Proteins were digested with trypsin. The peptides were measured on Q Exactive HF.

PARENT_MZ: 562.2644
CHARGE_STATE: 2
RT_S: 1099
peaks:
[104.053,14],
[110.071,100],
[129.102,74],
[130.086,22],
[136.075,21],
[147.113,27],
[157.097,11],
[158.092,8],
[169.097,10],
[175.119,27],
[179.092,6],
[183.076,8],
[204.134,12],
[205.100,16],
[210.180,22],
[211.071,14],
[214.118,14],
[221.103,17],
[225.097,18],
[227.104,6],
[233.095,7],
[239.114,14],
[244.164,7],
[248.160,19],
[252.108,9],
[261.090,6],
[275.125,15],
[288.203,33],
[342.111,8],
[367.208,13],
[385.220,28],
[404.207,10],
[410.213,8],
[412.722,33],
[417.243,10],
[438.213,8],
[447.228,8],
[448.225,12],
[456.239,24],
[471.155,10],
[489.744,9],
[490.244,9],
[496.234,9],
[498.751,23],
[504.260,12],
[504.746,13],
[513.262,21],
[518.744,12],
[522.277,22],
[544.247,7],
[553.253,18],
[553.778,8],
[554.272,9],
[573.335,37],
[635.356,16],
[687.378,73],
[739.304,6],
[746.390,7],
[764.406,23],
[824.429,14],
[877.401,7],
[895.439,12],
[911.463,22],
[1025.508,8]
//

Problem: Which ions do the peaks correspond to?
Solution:
104.053: immonium M
110.071: immonium H
129.102: y1-H2O
130.086: y1-NH3
147.113: y1
248.160: y2
342.111: b3-H2O
367.208: y3-H2O
385.220: y3
471.155: b4-H2O
504.260: y4-H2O
522.277: y4
553.253: precursor-H2O++
635.356: y5
739.304: b6
746.390: y6-H2O
764.406: y6

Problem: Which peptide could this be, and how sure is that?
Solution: (pyro)-QTM(ox)EIHHTK
Estimated confidence: secure
Probable second peptide in the scan: VNSHNGVELR [z=2] - y1 175.119, b2 214.118, y2 288.203, y3 417.243, y5 573.335, y6 687.378, y7 824.429, y8 911.463, y9 1025.508